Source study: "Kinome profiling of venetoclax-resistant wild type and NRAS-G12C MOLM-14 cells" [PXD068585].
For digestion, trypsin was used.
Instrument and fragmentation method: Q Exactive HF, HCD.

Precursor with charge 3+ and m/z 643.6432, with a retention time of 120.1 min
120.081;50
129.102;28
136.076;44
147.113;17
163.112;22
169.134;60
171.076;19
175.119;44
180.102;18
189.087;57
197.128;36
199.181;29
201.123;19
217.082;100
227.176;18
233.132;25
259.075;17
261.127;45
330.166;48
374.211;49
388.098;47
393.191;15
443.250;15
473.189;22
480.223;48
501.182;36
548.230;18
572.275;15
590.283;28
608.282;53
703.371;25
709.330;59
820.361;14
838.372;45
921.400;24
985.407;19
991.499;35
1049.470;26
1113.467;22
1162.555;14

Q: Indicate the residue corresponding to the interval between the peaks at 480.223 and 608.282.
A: That is a gap of 128.059, so it matches glutamine (Q) (residue mass 128.059).

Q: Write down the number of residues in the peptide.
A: The peptide is 16 residues long.

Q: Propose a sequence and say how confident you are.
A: SELLM(ox)IIQM(ox)ETQSSMR - secure

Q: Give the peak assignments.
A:
| m/z | ion |
|---|---|
| 175.119 | y1 |
| 189.087 | a2 |
| 199.181 | internal LL-CO |
| 217.082 | b2 |
| 227.176 | internal LL |
| 233.132 | internal LM(ox)-CO |
| 261.127 | internal LM(ox) |
| 330.166 | b3 |
| 374.211 | internal LLM(ox) |
| 393.191 | y3 |
| 443.250 | b4 |
| 480.223 | y4 |
| 548.230 | y9-H2O++ |
| 572.275 | b5-H2O |
| 590.283 | b5 |
| 608.282 | y5 |
| 703.371 | b6 |
| 709.330 | y6 |
| 820.361 | y7-H2O |
| 838.372 | y7 |
| 985.407 | y8 |
| 1049.470 | y9-CH4SO |
| 1113.467 | y9 |
| 1162.555 | y10-CH4SO |

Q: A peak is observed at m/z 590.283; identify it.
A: m/z 590.283 is assigned as b5, that is, the first 5 residues (SELLM), charge 1+.